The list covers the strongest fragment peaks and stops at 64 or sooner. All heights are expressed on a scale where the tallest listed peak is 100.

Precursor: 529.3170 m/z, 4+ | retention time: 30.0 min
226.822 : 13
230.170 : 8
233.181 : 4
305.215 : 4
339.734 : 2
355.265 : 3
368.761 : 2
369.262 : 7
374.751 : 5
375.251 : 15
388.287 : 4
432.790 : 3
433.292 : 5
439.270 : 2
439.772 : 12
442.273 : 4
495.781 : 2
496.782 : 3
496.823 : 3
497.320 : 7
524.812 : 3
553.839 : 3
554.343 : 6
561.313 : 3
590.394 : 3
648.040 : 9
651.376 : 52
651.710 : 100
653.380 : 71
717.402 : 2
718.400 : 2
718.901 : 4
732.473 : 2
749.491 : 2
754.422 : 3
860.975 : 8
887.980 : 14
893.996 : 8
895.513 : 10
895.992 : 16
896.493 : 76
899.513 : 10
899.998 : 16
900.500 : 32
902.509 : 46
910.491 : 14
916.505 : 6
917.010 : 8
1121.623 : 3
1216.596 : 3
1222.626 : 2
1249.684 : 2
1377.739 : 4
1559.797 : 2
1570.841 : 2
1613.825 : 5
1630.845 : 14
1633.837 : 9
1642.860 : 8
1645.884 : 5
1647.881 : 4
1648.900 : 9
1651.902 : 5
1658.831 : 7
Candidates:
#1 [TMTpro]-K[TMTpro]QQNEEAAK[TMTpro]R, probability 0.90
Chemical formula: C72[13C]21H159N21[15N]6O27
Monoisotopic mass: 2113.2425 Da
Mass error: -1.7 ppm
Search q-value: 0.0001
Order not fixed by the main ion series: K9-R10
Interpreted peaks: {"375.25": "y4(2+)", "226.82": "y3(3+)", "439.77": "y5(2+)", "369.26": "b1(2+)", "497.32": "b3(2+)", "554.34": "b4(2+)", "433.29": "b2(2+)", "305.22": "cleaved tag", "718.90": "b7(2+)", "1377.74": "y9", "590.39": "y2-NH3", "1121.62": "y7", "524.81": "precursor-H2O(4+)", "561.31": "y7(2+)", "754.42": "b8(2+)", "1249.68": "y8", "749.49": "y4", "732.47": "y4-NH3", "495.78": "y6-NH3(2+)", "339.73": "y3(2+)"}

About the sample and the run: The peptides result from digestion with trypsin. The instrument used was Orbitrap Fusion Lumos.